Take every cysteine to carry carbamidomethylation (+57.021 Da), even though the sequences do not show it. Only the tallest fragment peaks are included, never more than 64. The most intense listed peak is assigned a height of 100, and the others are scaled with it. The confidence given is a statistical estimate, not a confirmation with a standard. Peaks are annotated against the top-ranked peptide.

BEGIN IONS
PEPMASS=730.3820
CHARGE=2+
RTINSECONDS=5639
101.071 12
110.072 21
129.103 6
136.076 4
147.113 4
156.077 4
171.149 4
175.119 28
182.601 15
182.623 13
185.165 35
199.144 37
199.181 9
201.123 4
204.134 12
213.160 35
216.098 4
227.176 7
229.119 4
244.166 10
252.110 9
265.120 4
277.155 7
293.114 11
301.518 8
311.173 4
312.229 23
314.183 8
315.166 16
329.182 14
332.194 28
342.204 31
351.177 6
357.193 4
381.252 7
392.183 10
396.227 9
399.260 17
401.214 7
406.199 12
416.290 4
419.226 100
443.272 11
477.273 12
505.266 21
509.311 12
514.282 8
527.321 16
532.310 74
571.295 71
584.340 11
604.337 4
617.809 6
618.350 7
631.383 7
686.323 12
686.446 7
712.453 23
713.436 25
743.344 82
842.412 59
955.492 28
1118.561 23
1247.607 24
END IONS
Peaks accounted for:
y_1 +R 175.119
y_5 571.295
y_6 +D 686.323
y_7 +G 743.344
y_8 +V 842.412
y_9 +L 955.492
y_10 +Y 1118.561
y_11 +E 1247.607
b_2 +VI 213.160
b_3 +E 342.204
b_4 +Y 505.266
b_5 +L 618.350
a_2 185.165
a_4 477.273
int(EY-28) 265.120
int(YL) 277.155
int(EY) 293.114
int(IEY) 406.199
immonium Q 101.071
immonium Y 136.076
Candidate peptides:
  VIEYLVGDGPQNR [65%]
  IVEYLVGDGPQNR [35%]

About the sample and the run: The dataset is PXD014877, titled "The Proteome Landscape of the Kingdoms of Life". Conditions of this sample: organism: Gallus gallus; fraction: high-pH fraction 7. Digestion enzyme: trypsin. Instrument and fragmentation method: Q Exactive, HCD.